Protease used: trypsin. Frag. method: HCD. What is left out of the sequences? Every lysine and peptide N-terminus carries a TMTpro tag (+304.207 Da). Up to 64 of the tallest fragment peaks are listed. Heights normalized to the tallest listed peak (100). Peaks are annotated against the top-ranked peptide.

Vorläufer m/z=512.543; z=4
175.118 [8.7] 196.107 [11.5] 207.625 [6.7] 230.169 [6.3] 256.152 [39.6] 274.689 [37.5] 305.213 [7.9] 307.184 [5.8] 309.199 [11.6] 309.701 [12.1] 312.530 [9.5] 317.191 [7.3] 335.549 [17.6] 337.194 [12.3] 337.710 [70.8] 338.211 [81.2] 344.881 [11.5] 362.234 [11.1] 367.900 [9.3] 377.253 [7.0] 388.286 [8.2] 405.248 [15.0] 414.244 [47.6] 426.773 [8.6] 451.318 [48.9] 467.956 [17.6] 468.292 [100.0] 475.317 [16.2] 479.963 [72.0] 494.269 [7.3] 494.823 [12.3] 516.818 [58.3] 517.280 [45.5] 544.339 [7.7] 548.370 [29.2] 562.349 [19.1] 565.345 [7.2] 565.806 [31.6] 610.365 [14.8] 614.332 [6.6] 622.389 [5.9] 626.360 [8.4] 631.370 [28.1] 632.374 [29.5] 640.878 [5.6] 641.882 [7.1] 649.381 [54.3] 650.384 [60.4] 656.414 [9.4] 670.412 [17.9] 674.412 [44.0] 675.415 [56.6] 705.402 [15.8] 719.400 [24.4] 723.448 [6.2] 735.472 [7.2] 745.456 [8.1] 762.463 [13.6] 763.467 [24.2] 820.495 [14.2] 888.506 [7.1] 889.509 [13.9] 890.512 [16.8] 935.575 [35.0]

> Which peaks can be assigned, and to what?
y1 175.118, y3 317.191, y4 414.244, y4 2+ 207.625, y5 2+ 256.152, y6 610.365, y7 723.448, y8 820.495, b2 2+ 426.773, b3 2+ 517.280, b4 2+ 565.806, b5 2+ 614.332, b7 2+ 719.400, y5-NH3 494.269, b3-H3PO4 935.575, b3-H3PO4 2+ 468.292, b4-H3PO4 2+ 516.818, b5-H3PO4 2+ 565.345, b7-H3PO4 2+ 670.412, internal-PPPL 405.248, cleaved tag 305.213

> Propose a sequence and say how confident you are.
KDT[Phospho]PPPLVPPAAR
Probability correct: 0.99